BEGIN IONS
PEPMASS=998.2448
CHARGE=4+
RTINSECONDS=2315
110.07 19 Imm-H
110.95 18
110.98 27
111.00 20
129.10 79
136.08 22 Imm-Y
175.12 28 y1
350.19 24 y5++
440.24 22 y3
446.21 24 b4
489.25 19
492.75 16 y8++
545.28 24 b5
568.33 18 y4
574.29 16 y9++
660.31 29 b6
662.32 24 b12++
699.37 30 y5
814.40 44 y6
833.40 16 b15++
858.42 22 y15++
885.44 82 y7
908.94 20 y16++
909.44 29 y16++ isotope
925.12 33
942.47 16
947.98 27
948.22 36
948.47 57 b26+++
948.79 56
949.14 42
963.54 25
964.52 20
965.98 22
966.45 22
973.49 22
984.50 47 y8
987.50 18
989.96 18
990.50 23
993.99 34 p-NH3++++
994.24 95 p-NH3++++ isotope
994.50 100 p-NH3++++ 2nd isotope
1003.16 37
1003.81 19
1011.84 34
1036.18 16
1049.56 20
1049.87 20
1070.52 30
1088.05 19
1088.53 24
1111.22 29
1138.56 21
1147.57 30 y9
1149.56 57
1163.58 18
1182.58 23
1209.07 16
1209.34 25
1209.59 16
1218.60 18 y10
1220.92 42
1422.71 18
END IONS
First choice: MAKDVDNALHEVIQTWGHKTPEEAAAYVADMKQHR
Confidence in the match: fairly high
Precursor error: +4.7 ppm
Matched intensity: 46%
Bonds covered: 16 of 34
Protein's organism: Akkermansia muciniphila

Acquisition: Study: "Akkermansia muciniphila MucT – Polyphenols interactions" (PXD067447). The material is from Akkermansia muciniphila ATCC BAA-835. enzyme=trypsin. How were the spectra acquired? On Orbitrap Exploris 480, using HCD.